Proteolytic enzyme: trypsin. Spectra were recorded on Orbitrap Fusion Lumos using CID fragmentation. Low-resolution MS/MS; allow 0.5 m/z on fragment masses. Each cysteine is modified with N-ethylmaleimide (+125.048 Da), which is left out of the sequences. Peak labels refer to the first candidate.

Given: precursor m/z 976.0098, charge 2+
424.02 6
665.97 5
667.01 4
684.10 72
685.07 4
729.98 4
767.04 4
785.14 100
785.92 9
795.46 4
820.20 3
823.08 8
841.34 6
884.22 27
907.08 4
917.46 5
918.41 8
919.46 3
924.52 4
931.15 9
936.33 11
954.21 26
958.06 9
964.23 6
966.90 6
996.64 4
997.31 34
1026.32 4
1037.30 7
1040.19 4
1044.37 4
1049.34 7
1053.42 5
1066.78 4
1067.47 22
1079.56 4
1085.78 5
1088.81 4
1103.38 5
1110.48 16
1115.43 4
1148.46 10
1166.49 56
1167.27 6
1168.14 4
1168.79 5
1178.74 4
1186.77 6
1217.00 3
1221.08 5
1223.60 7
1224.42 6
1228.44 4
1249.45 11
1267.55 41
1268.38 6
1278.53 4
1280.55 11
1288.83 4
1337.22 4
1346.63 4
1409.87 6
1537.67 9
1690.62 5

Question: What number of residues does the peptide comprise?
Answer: It has 19 residues.

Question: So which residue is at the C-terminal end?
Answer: Lysine, K.

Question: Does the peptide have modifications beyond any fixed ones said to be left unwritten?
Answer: None.

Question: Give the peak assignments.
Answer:
y3 424.02
y5 684.10
y6 785.14
y7 884.22
y8 997.31
y9 1110.48
y10 1223.60
y11 1280.55
y14 1537.67
b10 841.34
b11 954.21
b12 1067.47
b13 1166.49
b14 1267.55
b17 1690.62
b11-H2O 936.33
b12-H2O 1049.34
b13-H2O 1148.46
b14-H2O 1249.45
b15-H2O 1346.63
parent-H2O²⁺ 966.90
y5+i 685.07
y10+i 1224.42
b14+i 1268.38

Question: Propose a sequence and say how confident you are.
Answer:
1. EAAAAGAEGLLLVTPYYNK 99%

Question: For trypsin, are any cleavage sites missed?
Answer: No, none.

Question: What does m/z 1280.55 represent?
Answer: At m/z 1280.55: y11, corresponding to the last 11 residues (GLLLVTPYYNK), charge 1+.

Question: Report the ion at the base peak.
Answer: m/z 785.14 is due to y6, that is, the last 6 residues (TPYYNK), charge 1+.